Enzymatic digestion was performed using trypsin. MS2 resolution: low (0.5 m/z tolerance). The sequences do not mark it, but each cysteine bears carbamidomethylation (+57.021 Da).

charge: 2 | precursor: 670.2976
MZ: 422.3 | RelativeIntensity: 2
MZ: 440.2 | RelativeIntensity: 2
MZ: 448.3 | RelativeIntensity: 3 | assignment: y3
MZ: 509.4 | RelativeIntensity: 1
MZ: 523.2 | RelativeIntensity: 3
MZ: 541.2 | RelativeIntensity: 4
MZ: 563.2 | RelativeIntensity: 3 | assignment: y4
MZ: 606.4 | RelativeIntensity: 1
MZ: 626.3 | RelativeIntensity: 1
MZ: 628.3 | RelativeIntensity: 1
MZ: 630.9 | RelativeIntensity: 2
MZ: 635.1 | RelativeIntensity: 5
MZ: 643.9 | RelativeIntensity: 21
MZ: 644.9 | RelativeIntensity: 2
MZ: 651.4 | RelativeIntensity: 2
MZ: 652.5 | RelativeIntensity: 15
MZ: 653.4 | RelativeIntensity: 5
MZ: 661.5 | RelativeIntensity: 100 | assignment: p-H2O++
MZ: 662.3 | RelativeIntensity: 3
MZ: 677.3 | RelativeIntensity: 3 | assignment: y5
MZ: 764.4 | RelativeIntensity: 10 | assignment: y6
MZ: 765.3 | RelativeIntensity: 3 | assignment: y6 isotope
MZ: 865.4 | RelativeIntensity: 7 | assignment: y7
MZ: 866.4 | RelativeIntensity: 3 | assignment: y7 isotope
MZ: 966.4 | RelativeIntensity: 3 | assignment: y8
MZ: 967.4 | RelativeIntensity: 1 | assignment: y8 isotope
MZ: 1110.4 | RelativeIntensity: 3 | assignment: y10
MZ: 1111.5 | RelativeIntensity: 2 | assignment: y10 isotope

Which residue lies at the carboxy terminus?
That is arginine (R).

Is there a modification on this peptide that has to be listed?
Negative.

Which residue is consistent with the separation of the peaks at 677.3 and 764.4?
A gap of 87.1 fits serine (S), residue mass 87.0.

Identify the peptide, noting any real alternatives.
* QTGSTTSNDCIR (secure, 99%)

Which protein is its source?
Signal peptide, CUB and EGF-like domain-containing protein 1 (CGI_10004590, K1PHT2), residues 1075 to 1086.